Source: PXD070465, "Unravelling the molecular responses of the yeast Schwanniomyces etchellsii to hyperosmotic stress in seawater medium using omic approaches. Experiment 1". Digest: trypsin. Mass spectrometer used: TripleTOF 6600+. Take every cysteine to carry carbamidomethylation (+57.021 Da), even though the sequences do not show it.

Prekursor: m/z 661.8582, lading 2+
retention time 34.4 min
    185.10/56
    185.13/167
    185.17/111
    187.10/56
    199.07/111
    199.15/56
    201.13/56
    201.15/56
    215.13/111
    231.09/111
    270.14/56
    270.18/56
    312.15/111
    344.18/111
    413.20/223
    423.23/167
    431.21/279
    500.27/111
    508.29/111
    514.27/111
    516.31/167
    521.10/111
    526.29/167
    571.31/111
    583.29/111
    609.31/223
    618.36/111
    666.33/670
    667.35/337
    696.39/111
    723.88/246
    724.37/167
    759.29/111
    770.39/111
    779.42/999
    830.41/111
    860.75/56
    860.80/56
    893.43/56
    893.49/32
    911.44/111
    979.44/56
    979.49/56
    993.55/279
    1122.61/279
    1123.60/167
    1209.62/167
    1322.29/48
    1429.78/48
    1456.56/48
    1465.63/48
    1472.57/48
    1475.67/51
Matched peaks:
201.13: b2
231.09: internal-ET
312.15: b3-H2O
413.20: b4-H2O
423.23: y3
431.21: b4
526.29: b5-H2O
609.31: y4
666.33: y5
696.39: b7-H2O
779.42: y6
993.55: y8
1122.61: y9
1209.62: y10
Putative peptide: ISETLIGWFTR
Match confidence: almost certain
Other contenders: nothing close
Molecular formula: C62H95N15O17
Calculated monoisotopic mass: 1321.7030 Da
Share of listed intensity explained: 50%
Bonds covered: 8 of 10
Neutral mass: 1321.702 Da
Order taken from the database: F9-R11